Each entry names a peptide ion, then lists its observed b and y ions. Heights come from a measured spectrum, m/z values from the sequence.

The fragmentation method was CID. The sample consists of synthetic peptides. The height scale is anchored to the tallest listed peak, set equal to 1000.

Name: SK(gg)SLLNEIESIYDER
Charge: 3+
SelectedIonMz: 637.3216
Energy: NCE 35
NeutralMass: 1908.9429
mz: [582.252, 782.368, 911.411, 564.798, 608.314, 664.856, 419.188, 886.463, 500.277, 695.336, 911.963, 304.162, 747.378, 643.377, 803.902, 443.735, 999.547, 512.751, 746.388, 456.209, 757.420, 868.423, 330.177, 391.688, 530.293, 348.172, 417.209, 577.272, 790.894, 1024.495, 1128.589, 1215.622, 690.836]
intensity: [1000, 300, 270, 250, 170, 160, 150, 150, 130, 130, 120, 100, 100, 80, 80, 70, 60, 50, 50, 40, 40, 40, 30, 30, 30, 20, 20, 20, 20, 20, 20, 20, 10]
annotation: ["y_4", "y_6", "y_7", "b_9^2+", "b_10^2+", "b_11^2+", "y_3", "b_7", "b_8^2+", "y_5", "y_14^2+", "y_2", "y_12^2+", "b_5", "b_13^2+", "b_7^2+", "b_8", "y_8^2+", "b_12^2+", "y_7^2+", "b_6", "b_14^2+", "b_2", "y_6^2+", "b_4", "y_5^2+", "b_3", "y_9^2+", "y_13^2+", "y_8", "b_9", "b_10", "y_11^2+"]

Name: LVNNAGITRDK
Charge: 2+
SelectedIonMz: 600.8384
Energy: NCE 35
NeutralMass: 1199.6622
mz: [494.762, 689.394, 988.517, 544.296, 760.431, 519.289, 874.474, 1054.564, 512.283, 569.304, 632.373, 939.537, 213.160, 527.786, 418.241, 441.246, 682.388, 470.272, 262.140, 327.203, 437.741, 783.436, 380.719, 1087.585, 316.690, 345.201]
intensity: [1000, 900, 380, 370, 360, 330, 210, 190, 180, 160, 140, 90, 80, 80, 70, 70, 70, 60, 50, 50, 50, 40, 30, 20, 10, 10]
annotation: ["y_9^2+", "y_6", "y_9", "y_10^2+", "y_7", "y_4", "y_8", "b_10", "b_5", "b_6", "y_5", "b_9", "b_2", "b_10^2+", "y_3", "b_4", "b_7", "b_9^2+", "y_2", "b_3", "y_8^2+", "b_8", "y_7^2+", "y_10", "y_5^2+", "y_6^2+"]

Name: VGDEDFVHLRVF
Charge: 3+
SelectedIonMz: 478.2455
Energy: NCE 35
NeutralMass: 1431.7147
mz: [667.330, 584.791, 638.820, 581.306, 459.271, 516.785, 157.097, 336.203, 401.167, 421.256, 516.194, 534.340, 671.399, 450.198, 663.262]
intensity: [1000, 433, 233, 89, 56, 33, 22, 22, 22, 22, 22, 22, 22, 11, 11]
annotation: ["y_11^2+", "b_10^2+", "y_10^2+", "y_9^2+", "y_7^2+", "y_8^2+", "b_2", "y_5^2+", "b_4", "y_3", "b_5", "y_4", "y_5", "b_8^2+", "b_6"]

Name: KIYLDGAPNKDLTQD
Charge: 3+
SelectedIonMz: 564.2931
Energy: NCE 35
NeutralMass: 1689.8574
mz: [465.730, 779.417, 715.388, 664.864, 761.419, 550.809, 690.382, 262.103, 363.151, 381.213, 930.453, 345.695, 608.322, 633.361, 591.262, 429.740, 476.235, 501.249, 518.334, 529.759, 719.357, 725.346, 781.888, 833.400, 486.761, 587.273]
intensity: [1000, 950, 900, 620, 550, 200, 110, 90, 90, 90, 80, 40, 40, 40, 30, 20, 20, 20, 20, 20, 20, 20, 20, 20, 10, 10]
annotation: ["y_8^2+", "b_14^2+", "b_13^2+", "b_12^2+", "b_7", "b_10^2+", "b_6", "y_2", "y_3", "b_7^2+", "y_8", "b_6^2+", "b_11^2+", "b_5", "y_5", "b_8^2+", "y_4", "y_9^2+", "b_4", "y_10^2+", "y_6", "y_13^2+", "y_14^2+", "y_7", "b_9^2+", "y_11^2+"]

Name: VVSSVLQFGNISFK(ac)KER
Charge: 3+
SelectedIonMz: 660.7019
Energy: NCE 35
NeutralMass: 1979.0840
mz: [891.481, 754.915, 698.373, 847.965, 804.449, 472.277, 585.361, 634.343, 941.015, 199.144, 560.809, 375.219]
intensity: [1000, 320, 80, 60, 50, 40, 30, 30, 30, 20, 20, 10]
annotation: ["y_15^2+", "y_12^2+", "y_11^2+", "y_14^2+", "y_13^2+", "b_5", "b_6", "y_10^2+", "y_16^2+", "b_2", "y_9^2+", "y_5^2+"]

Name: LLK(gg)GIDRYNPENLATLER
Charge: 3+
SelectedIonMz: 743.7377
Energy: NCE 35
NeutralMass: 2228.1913
mz: [880.950, 594.330, 1002.019, 521.780, 1042.553, 589.330, 469.313, 816.457, 820.941, 518.293, 795.897, 1187.653, 707.378, 856.460, 702.414, 537.309, 764.399, 945.500, 639.419, 642.857, 852.439, 906.984, 417.246, 578.801, 1073.610, 526.335, 1028.047, 1156.596, 227.175, 304.162, 660.333, 754.446, 963.526, 1058.561, 455.777, 738.384, 910.547]
intensity: [1000, 500, 450, 400, 360, 320, 290, 280, 250, 160, 160, 160, 140, 120, 110, 80, 80, 70, 50, 50, 50, 50, 40, 40, 40, 30, 30, 30, 20, 20, 20, 20, 20, 20, 10, 10, 10]
annotation: ["y_15^2+", "b_9^2+", "y_16^2+", "y_9^2+", "y_9", "y_5", "b_3", "y_7", "b_13^2+", "y_4", "y_13^2+", "b_9", "b_11^2+", "b_14^2+", "y_6", "b_8^2+", "b_12^2+", "y_8", "b_5", "b_10^2+", "y_14^2+", "b_15^2+", "y_3", "y_10^2+", "b_8", "b_4", "b_17^2+", "y_10", "b_2", "y_2", "y_11^2+", "b_6", "b_16^2+", "y_17^2+", "b_7^2+", "y_12^2+", "b_7"]

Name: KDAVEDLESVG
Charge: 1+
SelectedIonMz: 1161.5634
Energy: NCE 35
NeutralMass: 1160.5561
mz: [1086.531, 900.431, 987.463, 658.304, 771.388, 543.277, 1033.468]
intensity: [1000, 290, 190, 110, 100, 40, 10]
annotation: ["b_10", "b_8", "b_9", "b_6", "b_7", "b_5", "y_10"]

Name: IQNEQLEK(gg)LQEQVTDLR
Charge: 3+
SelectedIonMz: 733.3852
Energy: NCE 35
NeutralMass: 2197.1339
mz: [979.003, 288.203, 955.976, 504.278, 860.447, 603.346, 847.939, 669.854, 672.367, 988.506, 485.235, 855.421, 613.294, 857.460, 551.299, 793.431, 403.230, 798.405, 1097.559, 1210.643, 242.150, 356.193, 921.981, 898.463, 605.825, 1012.518, 494.757, 549.283, 726.378, 1043.032, 1101.590, 1338.701, 1467.744, 252.642, 302.177, 366.206, 430.727, 1343.728]
intensity: [1000, 680, 560, 540, 530, 390, 320, 290, 290, 280, 250, 250, 240, 200, 170, 170, 160, 150, 150, 140, 130, 110, 100, 90, 80, 70, 60, 60, 60, 60, 60, 40, 30, 10, 10, 10, 10, 10]
annotation: ["y_15^2+", "y_2", "b_15^2+", "y_4", "y_7", "y_5", "b_13^2+", "b_10^2+", "y_10^2+", "y_8", "b_4", "b_7", "b_5", "y_13^2+", "y_9^2+", "y_12^2+", "y_3", "b_12^2+", "b_8", "b_9", "b_2", "b_3", "y_14^2+", "b_14^2+", "b_9^2+", "b_16^2+", "y_8^2+", "b_8^2+", "b_6", "y_16^2+", "y_9", "b_10", "b_11", "y_4^2+", "y_5^2+", "y_6^2+", "y_7^2+", "y_10"]

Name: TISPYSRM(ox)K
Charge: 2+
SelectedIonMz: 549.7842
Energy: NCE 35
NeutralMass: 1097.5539
mz: [442.718, 797.397, 884.429, 399.224, 215.139, 302.171, 537.281, 499.260, 700.345, 350.676, 450.249, 476.731, 952.456, 805.420]
intensity: [1000, 220, 220, 210, 80, 70, 60, 40, 30, 20, 20, 20, 20, 10]
annotation: ["y_7^2+", "y_6", "y_7", "b_4", "b_2", "b_3", "y_4", "y_8^2+", "y_5", "y_5^2+", "y_3", "b_8^2+", "b_8", "b_7"]

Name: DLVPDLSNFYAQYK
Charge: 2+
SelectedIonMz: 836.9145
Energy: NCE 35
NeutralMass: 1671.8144
mz: [673.325, 1345.642, 722.859, 1020.479, 328.187, 509.272, 653.350, 672.335, 310.176, 819.404, 933.446, 1164.557, 1363.653, 1001.494, 1133.563, 1526.716]
intensity: [1000, 360, 80, 60, 50, 30, 30, 30, 20, 20, 20, 20, 20, 10, 10, 10]
annotation: ["y_11^2+", "y_11", "y_12^2+", "y_8", "b_3", "y_4", "b_6", "y_5", "y_2", "y_6", "y_7", "b_10", "b_12", "b_9", "y_9", "b_13"]

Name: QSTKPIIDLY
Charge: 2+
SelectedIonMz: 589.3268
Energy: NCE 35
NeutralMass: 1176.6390
mz: [498.790, 996.572, 182.081, 442.248, 883.488, 523.276, 295.165, 733.413, 768.461, 328.192, 410.192, 481.781, 525.297, 655.377, 861.508, 431.258, 445.241, 542.293, 962.556]
intensity: [1000, 294, 196, 196, 177, 137, 118, 98, 98, 78, 59, 59, 59, 39, 39, 20, 20, 20, 20]
annotation: ["b_9^2+", "b_9", "y_1", "b_8^2+", "b_8", "y_4", "y_2", "y_6", "b_7", "b_6^2+", "y_3", "y_8^2+", "y_9^2+", "b_6", "y_7", "y_7^2+", "b_4", "b_5", "y_8"]

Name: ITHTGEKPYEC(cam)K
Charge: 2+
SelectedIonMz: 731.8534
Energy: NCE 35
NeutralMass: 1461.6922
mz: [624.788, 696.302, 1010.461, 1111.509, 1156.563, 307.143, 675.311, 767.405, 824.397, 639.310, 658.801, 453.246, 352.198, 1027.521, 953.440, 556.258, 1316.594, 436.186, 1248.568, 510.267, 578.785, 599.249, 864.457]
intensity: [1000, 576, 485, 409, 394, 288, 288, 258, 258, 242, 242, 121, 91, 91, 76, 61, 61, 45, 45, 30, 30, 30, 30]
annotation: ["y_10^2+", "y_5", "y_8", "y_9", "b_10", "y_2", "y_11^2+", "b_7", "y_6", "b_6", "b_11^2+", "b_4", "b_3", "b_9", "y_7", "y_9^2+", "b_11", "y_3", "y_10", "b_5", "b_10^2+", "y_4", "b_8"]